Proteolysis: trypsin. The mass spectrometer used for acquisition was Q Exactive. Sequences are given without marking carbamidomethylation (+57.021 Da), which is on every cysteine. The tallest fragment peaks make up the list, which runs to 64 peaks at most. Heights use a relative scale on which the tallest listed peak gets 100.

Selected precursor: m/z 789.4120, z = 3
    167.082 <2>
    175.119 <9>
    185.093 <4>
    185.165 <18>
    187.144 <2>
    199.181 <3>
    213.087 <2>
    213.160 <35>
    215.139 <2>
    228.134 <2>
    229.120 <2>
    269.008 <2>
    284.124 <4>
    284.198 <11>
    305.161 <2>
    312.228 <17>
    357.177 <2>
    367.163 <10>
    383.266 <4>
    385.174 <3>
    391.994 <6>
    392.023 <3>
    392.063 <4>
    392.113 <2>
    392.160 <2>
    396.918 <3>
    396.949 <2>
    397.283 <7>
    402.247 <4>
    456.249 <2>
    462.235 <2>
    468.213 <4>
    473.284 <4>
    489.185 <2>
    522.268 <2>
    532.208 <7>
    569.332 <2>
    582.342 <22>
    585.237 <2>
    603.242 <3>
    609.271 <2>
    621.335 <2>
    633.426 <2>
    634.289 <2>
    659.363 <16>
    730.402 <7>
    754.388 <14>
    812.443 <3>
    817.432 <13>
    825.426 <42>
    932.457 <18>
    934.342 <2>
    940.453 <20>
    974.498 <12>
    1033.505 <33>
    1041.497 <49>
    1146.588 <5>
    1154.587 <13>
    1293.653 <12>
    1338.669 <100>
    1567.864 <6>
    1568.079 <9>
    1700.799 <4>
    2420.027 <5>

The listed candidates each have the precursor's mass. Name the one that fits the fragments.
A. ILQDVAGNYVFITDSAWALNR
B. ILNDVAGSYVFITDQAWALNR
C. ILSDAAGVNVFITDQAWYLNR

A

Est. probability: 99%
Marked peaks: y1 175.119; a2 199.181; VAG internal 228.134; LQD internal 357.177; y3 402.247; LQDV internal 456.249; y4 473.284; b5 569.332; y5 659.363; y6 730.402; y7 817.432; y8 932.457; b9 974.498; y9 1033.505; y10 1146.588; y11 1293.653